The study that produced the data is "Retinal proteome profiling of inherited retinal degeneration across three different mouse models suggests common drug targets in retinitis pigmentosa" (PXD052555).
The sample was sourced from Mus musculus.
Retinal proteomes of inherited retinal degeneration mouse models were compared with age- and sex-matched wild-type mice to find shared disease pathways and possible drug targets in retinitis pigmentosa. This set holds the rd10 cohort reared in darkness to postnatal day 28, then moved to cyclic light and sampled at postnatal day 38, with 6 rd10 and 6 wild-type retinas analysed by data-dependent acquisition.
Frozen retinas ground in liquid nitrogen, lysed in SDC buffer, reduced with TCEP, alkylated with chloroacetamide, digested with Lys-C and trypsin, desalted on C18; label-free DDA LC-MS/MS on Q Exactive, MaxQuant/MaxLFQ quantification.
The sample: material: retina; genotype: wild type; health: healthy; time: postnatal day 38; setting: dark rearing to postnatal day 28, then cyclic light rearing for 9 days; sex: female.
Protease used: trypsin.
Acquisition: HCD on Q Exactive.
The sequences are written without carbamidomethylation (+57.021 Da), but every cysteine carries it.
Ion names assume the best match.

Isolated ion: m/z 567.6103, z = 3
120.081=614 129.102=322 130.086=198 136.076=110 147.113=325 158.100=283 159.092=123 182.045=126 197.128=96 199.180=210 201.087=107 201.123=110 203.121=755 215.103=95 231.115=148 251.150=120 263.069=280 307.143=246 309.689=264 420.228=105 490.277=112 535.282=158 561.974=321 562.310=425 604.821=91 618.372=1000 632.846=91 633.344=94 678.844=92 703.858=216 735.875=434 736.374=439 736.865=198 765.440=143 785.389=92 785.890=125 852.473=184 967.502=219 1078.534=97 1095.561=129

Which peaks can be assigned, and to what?
y5+ (618.37), a2+ (203.12), Imm-F (120.08), y1+ (147.11), y1-H2O+ (129.10), DM[+15.9949] internal (263.07), y5++ (309.69), y8+ (967.50), y1-NH3+ (130.09), y7+ (852.47), b2+ (231.12), y6+ (765.44), y9+ (1095.56), y13++ 13C (785.89), y9-NH3+ (1078.53), VD internal (215.10), y13++ (785.39), y10++ (604.82)

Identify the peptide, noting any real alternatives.
MVDM[+15.9949]LQDSFPARFK (prob. 98%)